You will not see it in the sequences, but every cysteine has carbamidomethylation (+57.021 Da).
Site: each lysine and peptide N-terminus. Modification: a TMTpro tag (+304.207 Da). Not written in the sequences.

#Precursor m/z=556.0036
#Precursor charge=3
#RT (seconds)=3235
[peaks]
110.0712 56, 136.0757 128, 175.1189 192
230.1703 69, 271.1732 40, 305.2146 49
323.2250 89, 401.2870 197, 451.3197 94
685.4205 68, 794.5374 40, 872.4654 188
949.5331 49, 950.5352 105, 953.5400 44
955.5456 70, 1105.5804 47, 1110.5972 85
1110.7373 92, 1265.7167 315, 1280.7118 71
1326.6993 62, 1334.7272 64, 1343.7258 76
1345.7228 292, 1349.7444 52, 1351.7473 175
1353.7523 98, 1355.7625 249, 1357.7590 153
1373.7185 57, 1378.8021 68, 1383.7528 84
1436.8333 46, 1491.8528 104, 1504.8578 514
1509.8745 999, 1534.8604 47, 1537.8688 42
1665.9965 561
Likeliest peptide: GKPAMGDIIR
Est. probability: 0.90
Chemical formula: C61[13C]14H130N16[15N]4O19S | Bonds covered: 4 of 9 | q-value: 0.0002 | From protein: Nuclear FMR1 interacting protein 2 (Nufip2, D3ZC82) | Residues: 291-300 | Measured neutral mass: 1664.989 Da | Order taken from the database: G1-K2, P3-D7
Interpreted peaks:
* 175.1189 = y1
* 271.1732 = y2-NH3
* 305.2146 = cleaved tag
* 401.2870 = y3
* 794.5374 = b2
* 872.4654 = y8
* 1265.7167 = b7
* 1378.8021 = b8
* 1665.9965 = precursor

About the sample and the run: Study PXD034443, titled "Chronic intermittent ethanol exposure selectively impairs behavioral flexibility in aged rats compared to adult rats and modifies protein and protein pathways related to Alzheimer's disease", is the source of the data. The material is from Rattus norvegicus. Recorded for this sample: material: hippocampus; time: young adult (8 weeks old at start); tmt mix: ethanol gavage and water gavage rats; fraction: 12. Proteolytic enzyme: trypsin. The peptides were measured on Q Exactive HF.